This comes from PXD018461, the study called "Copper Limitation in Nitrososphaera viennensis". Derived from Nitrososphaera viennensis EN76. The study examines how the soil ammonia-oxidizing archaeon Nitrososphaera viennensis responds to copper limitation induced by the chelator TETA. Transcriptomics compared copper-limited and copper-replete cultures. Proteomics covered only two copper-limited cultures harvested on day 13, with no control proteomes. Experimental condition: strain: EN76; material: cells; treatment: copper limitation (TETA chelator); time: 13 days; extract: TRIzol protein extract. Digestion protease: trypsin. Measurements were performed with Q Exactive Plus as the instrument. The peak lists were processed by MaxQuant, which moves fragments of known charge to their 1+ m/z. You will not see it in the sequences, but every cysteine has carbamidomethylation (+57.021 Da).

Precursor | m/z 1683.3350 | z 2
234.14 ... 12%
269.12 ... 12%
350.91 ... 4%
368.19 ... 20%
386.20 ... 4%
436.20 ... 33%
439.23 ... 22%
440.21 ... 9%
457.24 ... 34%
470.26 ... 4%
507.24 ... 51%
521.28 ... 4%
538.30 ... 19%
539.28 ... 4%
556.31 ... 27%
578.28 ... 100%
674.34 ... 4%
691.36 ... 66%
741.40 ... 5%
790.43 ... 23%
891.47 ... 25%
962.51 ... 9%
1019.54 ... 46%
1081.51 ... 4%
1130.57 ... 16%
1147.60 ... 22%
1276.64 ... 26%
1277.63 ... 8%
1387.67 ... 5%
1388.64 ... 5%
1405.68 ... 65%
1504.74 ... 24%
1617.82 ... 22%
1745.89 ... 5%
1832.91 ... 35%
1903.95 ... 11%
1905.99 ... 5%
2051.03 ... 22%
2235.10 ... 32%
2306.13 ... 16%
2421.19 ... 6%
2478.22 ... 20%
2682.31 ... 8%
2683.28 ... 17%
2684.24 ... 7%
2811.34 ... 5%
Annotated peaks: y2 (234.14), y4 (436.20), y5 (507.24), y6 (578.28), y7 (691.36), y8 (790.43), y9 (891.47), y10 (962.51), y11 (1019.54), y12 (1147.60), y13 (1276.64), y14 (1405.68), y15 (1504.74), y16 (1617.82), y17 (1745.89), y18 (1832.91), y19 (1903.95), y20 (2051.03), y24 (2421.19), y25 (2478.22), y27 (2682.31), b4 (386.20), b5 (457.24), b6 (556.31), b8 (741.40), b12 (1130.57), y7-17 (674.34), y14-18 (1387.67), y14-17 (1388.64), b3-18 (269.12), b4-18 (368.19), b5-18 (439.23), b5-17 (440.21), b6-18 (538.30), b6-17 (539.28), QLVE internal (470.26)
Match: NATVAVQGFGNAGQFASQLVEEQGATVIAASDSK (99%)
Modifications: none
Precursor error: +0.6 ppm
Intensity explained: 89%
Bond coverage: 26 of 33
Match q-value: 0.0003
Protein: Glutamate dehydrogenase (gdhA, A0A060HPJ2)
Species: Nitrososphaera viennensis
Measured neutral mass: 3364.655 Da
Residues whose order the peaks leave open: N1-V4, N11-A12, G13-Q14, S31-D32, S33-K34